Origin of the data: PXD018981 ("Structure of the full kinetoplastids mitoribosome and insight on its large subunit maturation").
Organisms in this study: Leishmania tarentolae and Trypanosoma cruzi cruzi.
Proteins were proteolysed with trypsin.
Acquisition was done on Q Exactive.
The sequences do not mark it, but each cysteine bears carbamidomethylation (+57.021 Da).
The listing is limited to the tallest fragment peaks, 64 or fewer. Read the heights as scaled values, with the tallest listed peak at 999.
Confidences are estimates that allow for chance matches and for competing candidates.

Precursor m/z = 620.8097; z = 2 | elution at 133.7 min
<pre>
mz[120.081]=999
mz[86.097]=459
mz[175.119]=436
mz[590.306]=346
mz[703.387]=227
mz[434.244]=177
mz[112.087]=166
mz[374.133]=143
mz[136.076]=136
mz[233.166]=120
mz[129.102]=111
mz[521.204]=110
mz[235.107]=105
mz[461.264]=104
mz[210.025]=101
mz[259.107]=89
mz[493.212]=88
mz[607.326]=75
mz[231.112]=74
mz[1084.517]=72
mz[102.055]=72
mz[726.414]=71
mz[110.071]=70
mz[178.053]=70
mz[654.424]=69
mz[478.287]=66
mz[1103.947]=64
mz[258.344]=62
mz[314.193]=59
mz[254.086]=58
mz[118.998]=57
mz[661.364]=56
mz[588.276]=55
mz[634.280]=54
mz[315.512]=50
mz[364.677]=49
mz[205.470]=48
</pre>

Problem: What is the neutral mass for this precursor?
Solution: 1239.605 Da, where the mass equals 2 times (m/z − 1.00728).

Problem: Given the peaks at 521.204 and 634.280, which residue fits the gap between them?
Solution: It works out to 113.076, which fits leucine or isoleucine (L/I) (residue mass 113.084).

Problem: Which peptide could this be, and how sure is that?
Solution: [Gln->pyro-Glu]-QFDFIEFRR (confidence 0.99)

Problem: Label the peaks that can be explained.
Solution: y1 175.119, y3 478.287, y4 607.326, y6++ 434.244, b2 259.107, b3 374.133, b4 521.204, b5 634.280, y2-NH3 314.193, y3-NH3 461.264, y4-NH3 590.306, y5-NH3 703.387, a2 231.112, imm. L/I 86.097, imm. E 102.055, imm. R-NH3 112.087, imm. F 120.081